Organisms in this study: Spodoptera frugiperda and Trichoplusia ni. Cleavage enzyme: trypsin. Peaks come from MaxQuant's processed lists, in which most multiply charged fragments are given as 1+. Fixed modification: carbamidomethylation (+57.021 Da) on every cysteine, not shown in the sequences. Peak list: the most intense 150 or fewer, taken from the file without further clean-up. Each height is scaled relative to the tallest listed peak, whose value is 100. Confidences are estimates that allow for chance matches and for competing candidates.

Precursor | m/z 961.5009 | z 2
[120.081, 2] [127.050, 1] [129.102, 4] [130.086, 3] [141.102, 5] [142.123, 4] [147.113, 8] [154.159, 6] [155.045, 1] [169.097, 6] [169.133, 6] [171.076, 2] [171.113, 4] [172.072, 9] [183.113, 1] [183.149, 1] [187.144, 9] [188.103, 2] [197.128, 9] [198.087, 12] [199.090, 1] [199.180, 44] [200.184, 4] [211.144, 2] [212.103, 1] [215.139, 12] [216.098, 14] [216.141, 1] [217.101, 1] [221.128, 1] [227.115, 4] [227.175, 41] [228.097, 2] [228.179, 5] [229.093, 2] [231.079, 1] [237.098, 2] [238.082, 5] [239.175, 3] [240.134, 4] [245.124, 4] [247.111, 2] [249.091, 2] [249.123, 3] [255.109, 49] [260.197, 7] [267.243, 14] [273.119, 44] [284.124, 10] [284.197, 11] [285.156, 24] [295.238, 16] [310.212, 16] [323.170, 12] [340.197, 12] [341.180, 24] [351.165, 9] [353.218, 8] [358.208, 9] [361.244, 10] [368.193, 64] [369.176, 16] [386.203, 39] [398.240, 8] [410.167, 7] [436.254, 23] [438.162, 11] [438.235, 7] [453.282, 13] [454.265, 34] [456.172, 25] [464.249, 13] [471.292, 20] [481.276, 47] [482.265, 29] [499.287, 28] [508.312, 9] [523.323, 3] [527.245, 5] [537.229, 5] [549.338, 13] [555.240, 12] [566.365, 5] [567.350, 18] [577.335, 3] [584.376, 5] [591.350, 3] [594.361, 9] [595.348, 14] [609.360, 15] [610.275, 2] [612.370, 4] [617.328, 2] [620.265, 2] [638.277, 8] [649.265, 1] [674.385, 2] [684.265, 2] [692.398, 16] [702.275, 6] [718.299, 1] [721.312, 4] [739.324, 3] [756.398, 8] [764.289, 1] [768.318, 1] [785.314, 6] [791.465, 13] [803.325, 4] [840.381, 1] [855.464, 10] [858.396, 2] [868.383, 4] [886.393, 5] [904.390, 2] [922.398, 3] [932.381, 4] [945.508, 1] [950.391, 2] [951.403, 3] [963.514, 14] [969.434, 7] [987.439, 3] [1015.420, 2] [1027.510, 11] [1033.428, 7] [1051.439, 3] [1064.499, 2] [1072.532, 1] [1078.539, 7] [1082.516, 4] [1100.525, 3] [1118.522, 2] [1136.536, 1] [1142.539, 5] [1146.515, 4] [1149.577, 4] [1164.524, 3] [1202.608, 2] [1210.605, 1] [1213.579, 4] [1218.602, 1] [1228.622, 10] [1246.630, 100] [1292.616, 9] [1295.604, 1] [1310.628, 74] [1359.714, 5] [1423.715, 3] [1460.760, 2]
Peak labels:
147.11 y1
260.20 y2
361.24 y3
508.31 y4
609.36 y5
756.40 y6
855.46 y7
1027.51 y9
1142.54 y10
1213.58 y11
1310.63 y12
1423.72 y13
227.18 b2
284.20 b3
398.24 b4
499.29 b5
612.37 b6
129.10 y1-H2O
130.09 y1-NH3
591.35 y5-H2O
791.47 y7-CH4SO
963.51 y9-CH4SO
1078.54 y10-CH4SO
1246.63 y12-CH4SO
1292.62 y12-H2O
1359.71 y13-CH4SO
1460.76 y14-CH4SO
481.28 b5-H2O
482.27 b5-NH3
594.36 b6-H2O
595.35 b6-NH3
692.40 b7-NH3
1149.58 b12-NH3
199.18 a2
471.29 a5
584.38 a6
255.11 internal-GNT-H2O
273.12 internal-GNT
284.12 internal-PAD
285.16 internal-LGN
386.20 internal-LGNT
456.17 internal-PADGD
555.24 internal-PADGDV
120.08 Imm-F
200.18 a2 isotope
228.18 b2 isotope
Candidates:
- ILGNTIPADGDVM(ox)TFTLK [high, 99%]
Modifications: oxidation on M13
Chemical formula: C85H140N20O28S
Monoisotopic mass: 1920.9867 Da
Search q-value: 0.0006
Stretches of unproven order: G10-D11